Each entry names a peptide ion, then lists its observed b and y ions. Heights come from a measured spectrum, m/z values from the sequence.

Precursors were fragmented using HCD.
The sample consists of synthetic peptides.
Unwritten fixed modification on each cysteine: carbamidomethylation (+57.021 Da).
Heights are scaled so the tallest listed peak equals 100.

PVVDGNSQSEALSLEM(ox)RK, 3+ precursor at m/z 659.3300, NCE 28
147.113 1 y1
197.128 52 b2
225.628 1 y3++
296.197 10 b3
303.214 1 y2
346.692 1 y5++
390.208 4 y6++
411.224 8 b4
446.750 3 y7++
450.249 4 y3
468.245 1 b5
482.268 3 y8++
546.790 1 y9++
579.292 5 y4
582.288 2 b6
590.306 3 y10++
654.335 3 y11++
669.320 1 b7
692.376 6 y5
697.851 6 y12++
754.872 3 y13++
779.408 19 y6
783.383 28 y14++
797.379 2 b8
840.896 43 y15++
884.411 2 b9
890.431 100 y16++
892.492 7 y7
939.965 16 y17++
963.529 7 y8
1013.453 3 b10
1084.491 4 b11
1092.572 2 y9
1179.604 5 y10
1197.575 1 b12
1394.694 1 y12

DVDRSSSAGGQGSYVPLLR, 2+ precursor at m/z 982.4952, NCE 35
175.119 100 y1
215.103 13 b2
288.203 9 y2
330.130 5 b3
401.287 3 y3
438.196 1 b9++
466.707 1 b10++
486.231 18 b4
498.340 68 y4
530.736 3 b11++
559.247 7 b12++
573.263 5 b5
597.408 10 y5
602.763 5 b13++
660.295 3 b6
684.295 2 b14++
733.829 1 b15++
747.327 5 b7
760.472 5 y6
782.355 1 b16++
817.934 75 y16++
847.504 4 y7
904.525 14 y8
924.982 70 y18++
932.407 3 b10
1060.465 4 b11
1089.605 5 y10
1117.487 2 b12
1146.627 13 y11
1204.519 3 b13
1217.664 5 y12
1304.696 3 y13
1367.582 1 b14

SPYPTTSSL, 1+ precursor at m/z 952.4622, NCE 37
132.102 8 y1
185.092 100 b2
219.134 48 y2
306.166 14 y3
348.155 49 b3
407.214 12 y4
445.208 19 b4
508.261 5 y5
546.256 5 b5
605.314 59 y6
768.377 8 y7

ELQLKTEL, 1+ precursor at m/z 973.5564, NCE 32
243.134 11 b2
371.193 100 b3
484.277 14 b4
490.287 46 y4
603.371 13 y5
713.419 36 b6

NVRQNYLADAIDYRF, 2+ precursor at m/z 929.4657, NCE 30
214.119 2 b2
322.187 2 y2
370.220 5 b3
450.217 1 y7++
485.251 100 y3
498.278 2 b4
537.770 2 b9++
573.289 1 b10++
600.278 3 y4
612.321 2 b5
775.385 1 b6
784.399 29 y6
846.926 10 b14++
888.469 2 b7
899.426 4 y7
959.506 3 b8
970.463 4 y8
1074.533 33 b9
1083.547 4 y9
1145.570 3 b10
1246.610 2 y10
1258.654 3 b11
1360.653 2 y11
1373.681 56 b12
1488.712 2 y12

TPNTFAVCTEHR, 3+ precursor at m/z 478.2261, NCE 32
156.593 5 y2++
175.119 24 y1
199.108 14 b2
271.638 7 y4++
312.178 48 y2
313.151 15 b3
351.653 27 y5++
401.187 12 y6++
414.198 10 b4
436.706 12 y7++
441.220 27 y3
510.240 13 y8++
542.268 75 y4
560.764 10 y9++
561.267 16 b5
617.785 10 y10++
632.304 25 b6
666.312 4 y11++
702.299 100 y5
731.372 5 b7
801.367 28 y6
872.404 28 y7
1019.473 10 y8
1120.520 2 y9
1234.563 1 y10

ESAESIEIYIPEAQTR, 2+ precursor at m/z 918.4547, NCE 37
175.119 61 y1
217.082 20 b2
288.119 25 b3
417.162 12 b4
475.262 28 y4
701.358 100 y6
814.442 34 y7
977.505 64 y8
1090.589 38 y9
1219.632 33 y10

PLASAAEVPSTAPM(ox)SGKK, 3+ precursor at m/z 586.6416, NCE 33
147.113 38 y1
211.144 27 b2
282.181 33 b3
332.178 13 y6++
367.697 3 y7++
369.213 17 b4
419.261 7 y4
510.263 99 y10++
511.287 42 b6
559.797 10 y11++
624.319 8 y12++
640.330 100 b7
663.349 74 y6
734.387 20 y7
739.398 38 b8
835.434 24 y8
922.466 31 y9
923.483 12 b10
1019.519 87 y10

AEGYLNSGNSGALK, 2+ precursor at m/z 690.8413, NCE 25
147.113 10 y1
201.087 29 b2
258.108 28 b3
260.197 6 y2
331.234 3 y3
388.255 5 y4
421.172 26 b4
475.287 6 y5
480.759 8 y10++
534.256 17 b5
562.291 6 y11++
589.330 5 y6
590.801 14 y12++
646.352 29 y7
648.299 7 b6
655.323 4 y13++
733.384 42 y8
735.331 6 b7
847.427 100 y9
960.511 62 y10
1121.486 2 b12
1123.574 7 y11
1180.596 22 y12

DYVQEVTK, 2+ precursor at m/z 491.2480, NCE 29
147.113 8 y1
248.160 20 y2
279.098 61 b2
302.669 1 y5++
347.229 13 y3
352.203 8 y6++
378.166 5 b3
433.735 2 y7++
476.271 21 y4
506.225 1 b4
604.330 58 y5
635.267 2 b5
703.398 100 y6
734.336 1 b6
835.383 1 b7
866.462 1 y7

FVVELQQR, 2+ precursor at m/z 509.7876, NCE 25
175.119 3 y1
247.144 73 b2
272.664 1 y4++
303.178 5 y2
337.185 1 y5++
346.213 9 b3
386.719 22 y6++
431.236 14 y3
436.253 2 y7++
475.255 5 b4
544.320 25 y4
588.339 1 b5
673.363 39 y5
716.398 1 b6
772.431 100 y6
844.456 1 b7
871.500 4 y7

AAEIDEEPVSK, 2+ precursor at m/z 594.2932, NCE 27
143.081 44 b2
147.113 3 y1
234.145 14 y2
272.124 60 b3
333.213 2 y3
344.679 1 y6++
385.208 8 b4
402.193 4 y7++
430.266 41 y4
458.735 5 y8++
500.235 3 b5
523.256 4 y9++
558.775 2 y10++
559.309 17 y5
629.278 1 b6
688.351 22 y6
758.320 2 b7
803.378 100 y7
855.373 1 b8
916.462 56 y8
954.441 1 b9
1041.474 1 b10
1045.505 23 y9
1116.542 2 y10

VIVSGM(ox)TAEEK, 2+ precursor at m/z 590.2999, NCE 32
147.113 10 y1
213.160 83 b2
276.155 4 y2
312.228 7 b3
391.173 3 y7++
405.198 4 y3
476.235 3 y4
484.224 8 y9++
577.283 9 y5
781.340 23 y7
868.372 68 y8
904.444 15 b9
967.440 100 y9
1080.524 6 y10

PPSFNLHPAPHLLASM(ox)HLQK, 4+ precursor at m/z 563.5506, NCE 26
147.113 14 y1
275.171 4 y2
388.255 4 y3
397.203 38 b7++
399.205 34 b11+++
415.713 4 y7++
436.900 39 b12+++
472.255 5 y8++
474.594 14 b13+++
481.248 19 b9++
486.934 20 y13+++
498.273 12 b14+++
528.797 15 y9++
598.304 100 b11++
645.853 33 y11++
654.846 18 b12++
656.340 28 b6
681.372 5 y12++
686.363 16 y18+++
702.363 14 b19+++
711.388 5 b13++
718.714 97 y19+++
729.898 81 y13++
759.382 23 y6
793.399 17 b7
830.419 41 y7
943.503 25 y8